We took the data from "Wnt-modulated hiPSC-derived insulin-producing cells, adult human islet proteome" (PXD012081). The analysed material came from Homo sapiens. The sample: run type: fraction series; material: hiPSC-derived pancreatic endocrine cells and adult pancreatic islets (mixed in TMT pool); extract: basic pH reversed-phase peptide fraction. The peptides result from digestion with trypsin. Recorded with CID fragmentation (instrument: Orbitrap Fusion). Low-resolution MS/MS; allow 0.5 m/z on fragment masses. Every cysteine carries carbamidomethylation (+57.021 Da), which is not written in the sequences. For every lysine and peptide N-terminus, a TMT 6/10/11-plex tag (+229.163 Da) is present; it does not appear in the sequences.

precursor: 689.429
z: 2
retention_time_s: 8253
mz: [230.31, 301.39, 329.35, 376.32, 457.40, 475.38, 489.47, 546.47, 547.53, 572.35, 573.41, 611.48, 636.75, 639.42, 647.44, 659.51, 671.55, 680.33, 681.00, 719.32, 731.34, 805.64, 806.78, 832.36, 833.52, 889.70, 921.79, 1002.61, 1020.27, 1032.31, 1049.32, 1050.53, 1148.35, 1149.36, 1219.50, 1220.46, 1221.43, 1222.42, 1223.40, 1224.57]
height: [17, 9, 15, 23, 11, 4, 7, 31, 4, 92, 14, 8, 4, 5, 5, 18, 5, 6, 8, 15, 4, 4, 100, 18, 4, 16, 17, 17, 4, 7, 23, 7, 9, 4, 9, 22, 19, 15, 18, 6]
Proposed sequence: VQDFLGLK - 50%; VQDFLGIK - 50%
The I/L forms fit the peaks equally well.
Observed mass: 1376.843 Da
What each peak is for the first candidate: y1 (376.32), y2 (489.47), y3 (546.47), y4 (659.51), y5 (806.78), y6 (921.79), b1 (329.35), b2 (457.40), b3 (572.35), b4 (719.32), b5 (832.36), b6 (889.70), b7 (1002.61), a1 (301.39), precursor-H2O(2+) (680.33), y3 13C (547.53), b3 13C (573.41), b5 13C (833.52)